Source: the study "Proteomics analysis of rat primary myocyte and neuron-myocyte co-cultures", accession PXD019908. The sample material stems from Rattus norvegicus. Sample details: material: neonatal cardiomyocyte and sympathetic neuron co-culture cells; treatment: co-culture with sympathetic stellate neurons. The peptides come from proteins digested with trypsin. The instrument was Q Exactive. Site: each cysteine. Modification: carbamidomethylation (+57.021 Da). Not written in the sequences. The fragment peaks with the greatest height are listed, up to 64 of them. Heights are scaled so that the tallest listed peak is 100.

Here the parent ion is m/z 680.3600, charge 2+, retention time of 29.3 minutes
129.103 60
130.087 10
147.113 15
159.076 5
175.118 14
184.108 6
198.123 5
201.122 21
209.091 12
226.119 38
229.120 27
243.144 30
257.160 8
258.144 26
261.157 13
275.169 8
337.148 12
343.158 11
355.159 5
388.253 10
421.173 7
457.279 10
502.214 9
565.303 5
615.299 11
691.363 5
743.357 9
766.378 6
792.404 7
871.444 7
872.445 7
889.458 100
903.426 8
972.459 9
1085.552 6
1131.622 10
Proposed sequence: VENKPTSSELQK
Reliability: 99%
Chemical formula: C57H98N16O22 | Calculated monoisotopic mass: 1358.7042 Da | Precursor error: +0.9 ppm | Share of listed intensity explained: 72% | Bond coverage: 8 of 11 | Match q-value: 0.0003 | Source protein: Peptidylglycine alpha-amidating monooxygenase (Pam, P14925) | Residues: 841-852 | Species: Rattus norvegicus
Identified fragments:
* 889.458 = y8
* 129.103 = y1-18
* 243.144 = int. NK
* 229.120 = b2
* 258.144 = y2-17
* 201.122 = a2
* 147.113 = y1
* 343.158 = b3
* 615.299 = int. PTSSEL
* 130.087 = y1-17
* 1131.622 = y10
* 388.253 = y3
* 502.214 = int. PTSSE
* 972.459 = b9
* 275.169 = y2
* 257.160 = y2-18
* 872.445 = y8-17
* 792.404 = y7
* 871.444 = y8-18
* 1085.552 = b10
* 691.363 = y6